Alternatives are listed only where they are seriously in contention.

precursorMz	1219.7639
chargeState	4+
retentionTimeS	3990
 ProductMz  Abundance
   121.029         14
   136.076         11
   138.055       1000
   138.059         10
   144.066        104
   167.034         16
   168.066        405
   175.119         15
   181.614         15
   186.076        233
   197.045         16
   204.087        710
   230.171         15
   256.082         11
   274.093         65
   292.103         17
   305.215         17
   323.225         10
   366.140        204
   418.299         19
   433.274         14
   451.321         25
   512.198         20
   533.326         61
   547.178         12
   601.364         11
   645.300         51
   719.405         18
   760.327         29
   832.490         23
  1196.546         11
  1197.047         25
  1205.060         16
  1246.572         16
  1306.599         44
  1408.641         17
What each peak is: immonium Y 136.076, oxonium HexNAc fragment 138.055, oxonium HexNAc fragment 144.066, oxonium HexNAc-2H2O 168.066, y1 175.119, oxonium HexNAc-H2O 186.076, oxonium HexNAc 204.087, oxonium NeuAc-H2O 274.093, oxonium NeuAc 292.103, intact tag 305.215, oxonium HexHexNAc 366.140, b1 418.299, oxonium HexHexNAcFuc 512.198, b2 533.326, y5 645.300, b3 719.405, y6 760.327, b4 832.490, Y0 2+ 1205.060, Y1 2+ 1306.599
Candidates, best first:
1) [TMTpro]-LDWLGN[Glycan:HexNAc6Hex5Fuc1NeuAc1]C[Carbamidomethyl]SGLNDDSYGYR selected as M+1 (prob. 0.90)
Modified residues: a TMTpro tag on the N-terminus, an N-glycan of composition HexNAc6Hex5Fuc1NeuAc1 on N6 and carbamidomethylation on C7; Monoisotopic mass: 4873.9964 Da; Backbone bonds with an ion: 7 of 17; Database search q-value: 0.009; Protein match: Sodium/potassium-transporting ATPase subunit beta-1 (Atp1b1, P14094); Protein's organism: Mus musculus; Precursor neutral mass: 4875.026 Da (M+1 peak); Stretches of unproven order: G5-D12, S14-Y17

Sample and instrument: Sample species: Mus musculus. The protease used was trypsin. Fragmented by HCD.